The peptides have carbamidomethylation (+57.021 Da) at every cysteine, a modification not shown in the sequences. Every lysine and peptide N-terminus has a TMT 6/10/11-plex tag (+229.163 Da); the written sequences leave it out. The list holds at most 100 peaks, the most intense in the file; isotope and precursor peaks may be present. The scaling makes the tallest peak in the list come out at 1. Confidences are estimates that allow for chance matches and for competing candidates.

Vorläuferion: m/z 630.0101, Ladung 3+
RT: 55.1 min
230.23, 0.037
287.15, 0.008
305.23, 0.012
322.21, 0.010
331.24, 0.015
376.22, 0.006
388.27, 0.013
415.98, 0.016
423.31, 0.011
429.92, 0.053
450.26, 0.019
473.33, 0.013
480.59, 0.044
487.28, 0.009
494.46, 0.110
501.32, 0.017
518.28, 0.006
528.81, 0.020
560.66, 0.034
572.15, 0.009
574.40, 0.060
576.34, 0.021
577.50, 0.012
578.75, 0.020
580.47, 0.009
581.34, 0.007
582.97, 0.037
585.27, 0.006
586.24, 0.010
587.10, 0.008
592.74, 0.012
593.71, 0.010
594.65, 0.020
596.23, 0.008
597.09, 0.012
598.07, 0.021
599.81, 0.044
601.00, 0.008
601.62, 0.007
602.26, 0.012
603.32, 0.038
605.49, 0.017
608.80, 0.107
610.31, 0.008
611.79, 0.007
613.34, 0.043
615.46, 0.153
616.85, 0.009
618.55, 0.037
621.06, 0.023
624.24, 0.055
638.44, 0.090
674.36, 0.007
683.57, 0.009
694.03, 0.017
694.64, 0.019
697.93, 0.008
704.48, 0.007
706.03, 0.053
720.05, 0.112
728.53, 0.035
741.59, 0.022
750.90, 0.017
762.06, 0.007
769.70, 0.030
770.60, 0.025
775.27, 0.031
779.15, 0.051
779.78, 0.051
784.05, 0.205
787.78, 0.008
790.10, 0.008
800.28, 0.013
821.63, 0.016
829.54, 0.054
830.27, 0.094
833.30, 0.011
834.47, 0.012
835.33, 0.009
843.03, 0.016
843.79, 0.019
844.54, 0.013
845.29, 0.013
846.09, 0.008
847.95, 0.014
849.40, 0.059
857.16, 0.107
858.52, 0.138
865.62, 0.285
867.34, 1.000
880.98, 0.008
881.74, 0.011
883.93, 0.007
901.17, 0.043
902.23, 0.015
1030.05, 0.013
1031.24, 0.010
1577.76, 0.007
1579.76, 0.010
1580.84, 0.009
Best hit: TGIKECQYQFR (0.99)
Mods: only the fixed ones
Chemical formula: C78[13C]8H136N20[15N]2O23S
Calculated monoisotopic mass: 1887.0078 Da
Mass error: +0.3 ppm
Backbone bonds with an ion: 8 of 10
Species: Homo sapiens
Residues the ladder does not order: G2-K4
Interpreted peaks: 429.92 = b4++; 494.46 = b5++; 574.40 = b6++; 613.34 = y4+; 624.24 = precursor-H2O+++; 638.44 = b7++; 720.05 = b8++; 779.78 = y10++; 784.05 = b9++; 857.16 = b10++; 858.52 = b4+; 901.17 = y6+; 902.23 = y6+ 13C

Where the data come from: Species sampled: Homo sapiens. Experimental condition: run type: fraction series; material: hiPSC-derived pancreatic endocrine cells and adult pancreatic islets (mixed in TMT pool); extract: basic pH reversed-phase peptide fraction. Cleavage enzyme: trypsin. For these measurements the instrument was Orbitrap Fusion and fragmentation was done by CID. Fragment tolerance: 0.5 m/z.